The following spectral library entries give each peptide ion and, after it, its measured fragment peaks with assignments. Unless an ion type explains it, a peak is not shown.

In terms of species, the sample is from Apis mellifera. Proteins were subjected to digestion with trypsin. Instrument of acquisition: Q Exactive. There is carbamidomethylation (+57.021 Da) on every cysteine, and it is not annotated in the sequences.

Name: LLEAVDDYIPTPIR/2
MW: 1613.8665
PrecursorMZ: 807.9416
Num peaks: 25
136.076 25 immonium Y
143.118 11 int. AV-CO
171.112 12 int. AV
175.119 14 y1
199.108 21 int. PT
199.180 53 a2
201.087 11 int. EA
227.175 40 b2
243.133 8 int. LE
314.170 11 int. LEA
356.219 16 b3
368.228 15 y3-NH3
385.254 15 y3
427.255 14 b4
565.342 8 y5-H2O
566.332 10 y5-NH3
583.355 100 y5
696.437 29 y6
859.504 53 y7
974.530 41 y8
1089.554 95 y9
1188.624 44 y10
1259.662 48 y11
1370.685 8 y12-H2O
1388.699 29 y12
Confidence: 0.99

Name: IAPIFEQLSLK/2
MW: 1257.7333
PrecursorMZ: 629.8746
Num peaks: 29
120.081 3 immonium F
129.102 4 y1-H2O
130.086 4 y1-NH3
147.113 5 y1
157.134 9 a2
169.097 2 int. AP
183.149 55 int. PI-CO
185.128 4 b2
211.144 17 int. PI
258.109 2 int. EQ
260.197 2 y2
277.117 3 int. FE
282.181 2 b3
347.228 10 y3
358.212 3 int. PIF
405.176 9 int. FEQ
460.311 7 y4
487.254 4 int. PIFE
518.260 3 int. IFEQ
571.345 3 y5-NH3
588.372 8 y5
615.313 4 int. PIFEQ
699.401 1 y6-H2O
717.413 14 y6
728.395 5 int. PIFEQL
846.472 2 y7-H2O
864.481 100 y7
977.567 29 y8
1074.615 26 y9
Confidence: 0.99